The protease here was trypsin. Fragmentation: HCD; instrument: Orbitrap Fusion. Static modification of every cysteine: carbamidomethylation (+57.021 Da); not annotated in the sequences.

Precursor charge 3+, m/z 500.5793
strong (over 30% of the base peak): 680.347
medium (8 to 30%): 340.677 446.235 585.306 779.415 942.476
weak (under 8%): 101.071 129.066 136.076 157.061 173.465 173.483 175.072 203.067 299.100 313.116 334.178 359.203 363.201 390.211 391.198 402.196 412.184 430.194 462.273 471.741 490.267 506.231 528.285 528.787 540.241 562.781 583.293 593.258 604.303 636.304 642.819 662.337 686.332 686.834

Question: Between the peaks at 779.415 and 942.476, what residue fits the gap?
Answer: A difference of 163.061 is observed; it matches tyrosine (Y), residue mass 163.063.

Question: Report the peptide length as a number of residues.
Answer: It contains 15 residues.

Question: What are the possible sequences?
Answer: GASDGGLYVPHSPSR, almost certain

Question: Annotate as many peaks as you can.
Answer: 359.203: y3 | 446.235: y4 | 583.293: y5 | 680.347: y6 | 340.677: y6^2 | 779.415: y7 | 390.211: y7^2 | 942.476: y8 | 471.741: y8^2 | 528.285: y9^2 | 585.306: y11^2 | 642.819: y12^2 | 686.332: y13^2 | 129.066: b2 | 662.337: y6-H2O | 313.116: b4-H2O | 540.241: b7-H2O | 101.071: a2 | 175.072: int. SD-CO | 203.067: int. SD | 334.178: int. GLY | 391.198: int. GGLY | 136.076: imm. Y | 528.787: y9^2 13C | 686.834: y13^2 13C